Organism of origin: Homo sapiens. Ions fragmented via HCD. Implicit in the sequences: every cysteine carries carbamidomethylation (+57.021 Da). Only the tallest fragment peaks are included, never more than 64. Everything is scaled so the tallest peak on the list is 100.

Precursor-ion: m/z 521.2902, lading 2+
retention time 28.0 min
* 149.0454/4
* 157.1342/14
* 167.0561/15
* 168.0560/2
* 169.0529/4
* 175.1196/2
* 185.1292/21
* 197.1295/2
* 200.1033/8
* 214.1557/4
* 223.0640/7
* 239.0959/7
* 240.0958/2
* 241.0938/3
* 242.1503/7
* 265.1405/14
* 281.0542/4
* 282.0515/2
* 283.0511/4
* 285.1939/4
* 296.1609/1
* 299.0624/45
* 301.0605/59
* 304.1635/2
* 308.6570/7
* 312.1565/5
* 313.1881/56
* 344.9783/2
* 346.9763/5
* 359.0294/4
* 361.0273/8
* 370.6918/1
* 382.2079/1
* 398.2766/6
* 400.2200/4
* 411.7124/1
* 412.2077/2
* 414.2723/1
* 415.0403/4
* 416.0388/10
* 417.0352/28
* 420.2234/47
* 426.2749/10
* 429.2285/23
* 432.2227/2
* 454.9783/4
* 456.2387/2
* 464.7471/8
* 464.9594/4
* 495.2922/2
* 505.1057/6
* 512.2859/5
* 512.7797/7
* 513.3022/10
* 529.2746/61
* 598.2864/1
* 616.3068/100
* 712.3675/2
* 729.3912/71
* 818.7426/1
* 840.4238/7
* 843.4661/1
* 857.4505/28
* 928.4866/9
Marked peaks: 175.12 y1, 304.16 y2, 432.22 y3, 529.27 y4, 265.14 y4^2, 616.31 y5, 308.66 y5^2, 729.39 y6, 857.45 y7, 429.23 y7^2, 928.49 y8, 464.75 y8^2, 185.13 b2, 313.19 b3, 426.27 b4, 513.30 b5, 712.37 y6-NH3, 840.42 y7-NH3, 420.22 y7-H2O^2, 456.24 y8-NH3^2, 296.16 b3-NH3, 495.29 b5-H2O, 157.13 a2, 285.19 a3, 398.28 a4, 512.29 p-H2O^2, 512.78 p-NH3^2, 200.10 int AQ, 214.16 int QL-CO, 242.15 int QL, 400.22 int AQLS
Best match: LAQLSPQER (prob. 99%)
Mods: none
Molecular formula: C44H76N14O15
Error: +4.2 ppm
Residues the ladder does not order: none